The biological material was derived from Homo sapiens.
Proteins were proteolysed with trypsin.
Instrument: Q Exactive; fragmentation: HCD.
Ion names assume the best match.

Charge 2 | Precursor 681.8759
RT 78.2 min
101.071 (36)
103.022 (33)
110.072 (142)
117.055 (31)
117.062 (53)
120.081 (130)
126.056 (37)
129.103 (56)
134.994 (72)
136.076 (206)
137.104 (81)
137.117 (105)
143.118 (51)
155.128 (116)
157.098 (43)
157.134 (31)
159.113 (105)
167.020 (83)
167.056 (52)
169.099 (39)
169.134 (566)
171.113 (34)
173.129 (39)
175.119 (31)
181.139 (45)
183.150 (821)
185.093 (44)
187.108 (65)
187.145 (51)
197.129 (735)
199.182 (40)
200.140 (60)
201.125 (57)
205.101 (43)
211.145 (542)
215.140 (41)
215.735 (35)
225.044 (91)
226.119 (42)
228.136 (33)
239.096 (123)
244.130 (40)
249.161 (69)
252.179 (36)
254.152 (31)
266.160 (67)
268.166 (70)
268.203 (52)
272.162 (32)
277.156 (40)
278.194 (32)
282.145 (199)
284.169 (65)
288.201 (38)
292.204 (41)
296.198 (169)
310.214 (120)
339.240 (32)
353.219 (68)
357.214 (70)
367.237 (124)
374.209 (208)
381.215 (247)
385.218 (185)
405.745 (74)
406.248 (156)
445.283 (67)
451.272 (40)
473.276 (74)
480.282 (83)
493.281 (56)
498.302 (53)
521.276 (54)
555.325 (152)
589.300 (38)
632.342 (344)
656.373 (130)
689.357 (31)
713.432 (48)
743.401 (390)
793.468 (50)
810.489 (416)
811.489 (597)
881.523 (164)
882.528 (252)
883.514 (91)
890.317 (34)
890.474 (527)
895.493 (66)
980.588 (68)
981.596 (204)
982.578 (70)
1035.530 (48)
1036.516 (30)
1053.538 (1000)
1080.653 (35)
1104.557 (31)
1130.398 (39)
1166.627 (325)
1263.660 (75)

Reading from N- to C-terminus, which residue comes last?
Lysine, i.e. K.

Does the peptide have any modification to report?
The answer is yes: a heavy SILAC label on K12.

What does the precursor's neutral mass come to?
The neutral mass is 1361.737 Da, from (m/z − 1.00728) × 2.

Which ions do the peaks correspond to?
155.128 = y1; 284.169 = y2; 385.218 = y3; 498.302 = y4; 555.325 = y5; 656.373 = y6; 743.401 = y7; 890.474 = y8; 1053.538 = y9; 1166.627 = y10; 1263.660 = y11; 632.342 = y11++; 197.129 = b2; 310.214 = b3; 473.276 = b4; 137.117 = y1-H2O; 266.160 = y2-H2O; 1035.530 = y9-H2O; 1036.516 = y9-NH3; 292.204 = b3-H2O; 169.134 = a2; 445.283 = a4; 143.118 = GL-CO internal; 171.113 = GL internal; 183.150 = PI-CO internal; 187.145 = LT-CO internal; 211.145 = PI internal; 215.140 = LT internal; 249.161 = IY-CO internal; 254.152 = TGL-H2O internal; 272.162 = TGL internal; 277.156 = IY internal; 374.209 = PIY internal; 521.276 = PIYF internal; 120.081 = Imm-F; 136.076 = Imm-Y

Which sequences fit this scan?
VPIYFSTGLTEK(+8.01) (0.99)